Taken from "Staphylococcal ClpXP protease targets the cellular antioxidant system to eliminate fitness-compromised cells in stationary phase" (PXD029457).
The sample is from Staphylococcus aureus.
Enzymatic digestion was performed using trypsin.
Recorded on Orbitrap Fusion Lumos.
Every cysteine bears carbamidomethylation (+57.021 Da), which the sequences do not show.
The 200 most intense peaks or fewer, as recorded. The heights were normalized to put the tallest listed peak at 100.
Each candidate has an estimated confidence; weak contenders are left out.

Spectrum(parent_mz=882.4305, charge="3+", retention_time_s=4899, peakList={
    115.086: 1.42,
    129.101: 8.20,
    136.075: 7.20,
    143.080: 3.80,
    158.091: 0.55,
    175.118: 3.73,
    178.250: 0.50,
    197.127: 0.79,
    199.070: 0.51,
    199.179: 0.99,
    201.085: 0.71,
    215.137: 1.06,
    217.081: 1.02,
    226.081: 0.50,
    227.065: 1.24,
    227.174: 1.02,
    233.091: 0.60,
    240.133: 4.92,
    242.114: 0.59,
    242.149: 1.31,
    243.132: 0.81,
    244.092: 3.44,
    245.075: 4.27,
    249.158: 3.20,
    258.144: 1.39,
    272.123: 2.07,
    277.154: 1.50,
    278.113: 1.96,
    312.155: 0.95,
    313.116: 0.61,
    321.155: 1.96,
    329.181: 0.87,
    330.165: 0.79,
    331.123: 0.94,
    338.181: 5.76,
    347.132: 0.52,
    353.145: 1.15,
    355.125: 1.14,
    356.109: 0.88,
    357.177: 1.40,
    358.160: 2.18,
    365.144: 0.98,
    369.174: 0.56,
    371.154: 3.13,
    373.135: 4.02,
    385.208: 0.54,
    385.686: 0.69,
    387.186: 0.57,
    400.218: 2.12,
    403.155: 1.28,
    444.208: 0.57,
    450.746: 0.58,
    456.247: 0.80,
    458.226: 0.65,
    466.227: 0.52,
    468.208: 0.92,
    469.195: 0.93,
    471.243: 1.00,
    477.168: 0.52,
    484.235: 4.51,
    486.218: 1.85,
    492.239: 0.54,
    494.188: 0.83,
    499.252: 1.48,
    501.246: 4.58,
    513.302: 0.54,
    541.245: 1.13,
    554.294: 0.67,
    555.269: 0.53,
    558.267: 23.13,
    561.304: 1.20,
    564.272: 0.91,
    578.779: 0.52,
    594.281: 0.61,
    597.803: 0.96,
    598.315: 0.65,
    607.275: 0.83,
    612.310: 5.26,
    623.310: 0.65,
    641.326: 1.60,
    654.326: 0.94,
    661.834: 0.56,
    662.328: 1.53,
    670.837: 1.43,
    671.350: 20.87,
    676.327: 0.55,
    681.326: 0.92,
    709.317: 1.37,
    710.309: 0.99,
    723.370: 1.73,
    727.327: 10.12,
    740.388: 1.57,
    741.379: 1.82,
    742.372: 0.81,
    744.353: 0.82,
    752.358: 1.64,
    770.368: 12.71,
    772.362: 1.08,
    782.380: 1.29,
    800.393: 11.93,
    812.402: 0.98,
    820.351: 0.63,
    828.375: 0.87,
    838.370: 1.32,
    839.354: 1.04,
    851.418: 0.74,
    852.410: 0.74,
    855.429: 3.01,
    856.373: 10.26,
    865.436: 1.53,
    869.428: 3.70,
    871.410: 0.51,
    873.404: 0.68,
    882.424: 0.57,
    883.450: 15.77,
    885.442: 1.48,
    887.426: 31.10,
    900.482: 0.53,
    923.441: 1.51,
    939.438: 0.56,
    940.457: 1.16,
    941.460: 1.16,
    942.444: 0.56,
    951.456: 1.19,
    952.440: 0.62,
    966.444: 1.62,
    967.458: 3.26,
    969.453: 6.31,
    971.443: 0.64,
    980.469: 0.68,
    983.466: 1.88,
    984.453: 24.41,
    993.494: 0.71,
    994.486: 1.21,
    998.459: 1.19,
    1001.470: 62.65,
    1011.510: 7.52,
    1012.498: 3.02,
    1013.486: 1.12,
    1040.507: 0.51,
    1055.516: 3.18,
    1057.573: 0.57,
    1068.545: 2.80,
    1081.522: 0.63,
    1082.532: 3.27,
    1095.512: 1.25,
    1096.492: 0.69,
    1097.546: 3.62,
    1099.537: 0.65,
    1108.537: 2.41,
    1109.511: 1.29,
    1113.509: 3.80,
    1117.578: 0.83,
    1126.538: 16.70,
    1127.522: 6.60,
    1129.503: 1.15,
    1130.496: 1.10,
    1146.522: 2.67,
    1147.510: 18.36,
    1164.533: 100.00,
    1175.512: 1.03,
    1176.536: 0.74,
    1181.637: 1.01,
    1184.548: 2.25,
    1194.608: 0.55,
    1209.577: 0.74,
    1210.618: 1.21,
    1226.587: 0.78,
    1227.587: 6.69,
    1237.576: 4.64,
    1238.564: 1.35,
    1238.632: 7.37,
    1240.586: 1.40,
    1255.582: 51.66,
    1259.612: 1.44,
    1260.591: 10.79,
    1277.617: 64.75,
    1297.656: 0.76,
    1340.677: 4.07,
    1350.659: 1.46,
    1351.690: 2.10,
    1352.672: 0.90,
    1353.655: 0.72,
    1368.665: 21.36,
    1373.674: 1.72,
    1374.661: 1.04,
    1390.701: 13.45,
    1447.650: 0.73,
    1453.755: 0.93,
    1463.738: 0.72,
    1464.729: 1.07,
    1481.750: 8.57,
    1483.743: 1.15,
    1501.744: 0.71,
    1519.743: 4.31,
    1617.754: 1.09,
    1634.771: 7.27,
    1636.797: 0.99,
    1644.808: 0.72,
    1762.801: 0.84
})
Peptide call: AAEKPGSEIQDEILYNSEIGYYR
Match confidence: 0.99
PTMs: none
Bond coverage: 19 of 22
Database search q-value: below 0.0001
Order taken from the database: P5-G6, I9-Q10
Identified fragments:
115.09: a2+
136.08: Y immonium
143.08: b2+
158.09: y1-NH3+
175.12: y1+
199.07: internal-SE-H2O
199.18: internal-IL-CO
201.09: internal-AE
215.14: internal-EI-CO
217.08: internal-SE
227.07: internal-DE-H2O
227.17: internal-IL
240.13: b5-H2O++
242.11: internal-PGS
242.15: internal-IQ
243.13: internal-EI
244.09: internal-QD
245.08: internal-DE
249.16: internal-LY-CO
258.14: internal-EK
272.12: b3+
277.15: internal-LY
278.11: internal-YN
312.16: internal-SEI-H2O
313.12: internal-NSE-H2O
321.16: y2-NH3+
329.18: internal-AEK
330.17: internal-SEI
331.12: internal-NSE
338.18: y2+
355.13: internal-QDE-H2O
357.18: internal-IQD
358.16: internal-DEI
365.14: internal-YNS
371.15: internal-PGSE
373.14: internal-QDE
385.69: b8++
387.19: internal-GSEI
400.22: b4+
444.21: internal-NSEI
458.23: internal-SEIQ
471.24: internal-DEIL
486.22: internal-EIQD
494.19: internal-YNSE
501.25: y3+
541.25: y4-NH3+
554.29: b6+
558.27: y4+
623.31: b7-H2O+
641.33: b7+
654.33: y5-NH3+
671.35: y5+
676.33: b13-NH3++
741.38: b14++
742.37: a8+
752.36: b8-H2O+
770.37: b8+
782.38: y6-H2O+
800.39: y6+
865.44: b9-H2O+
871.41: b16-NH3++
873.40: y14-NH3++
882.42: precursor+++
887.43: y7+
923.44: b17++
983.47: y8-H2O+
993.49: b10-H2O+
994.49: b10-NH3+
1001.47: y8+
1011.51: b10+
1108.54: b11-H2O+
1109.51: b11-NH3+
1126.54: b11+
1146.52: y9-H2O+
1147.51: y9-NH3+
1164.53: y9+
1227.59: a12+
1237.58: b12-H2O+
1238.56: b12-NH3+
1255.58: b12+
1259.61: y10-H2O+
1260.59: y10-NH3+
1277.62: y10+
1340.68: a13+
1350.66: b13-H2O+
1368.67: b13+
1373.67: y11-NH3+
1390.70: y11+
1453.76: a14+
1463.74: b14-H2O+
1464.73: b14-NH3+
1481.75: b14+
1501.74: y12-H2O+
1519.74: y12+
1617.75: y13-NH3+
1634.77: y13+
1644.81: b15+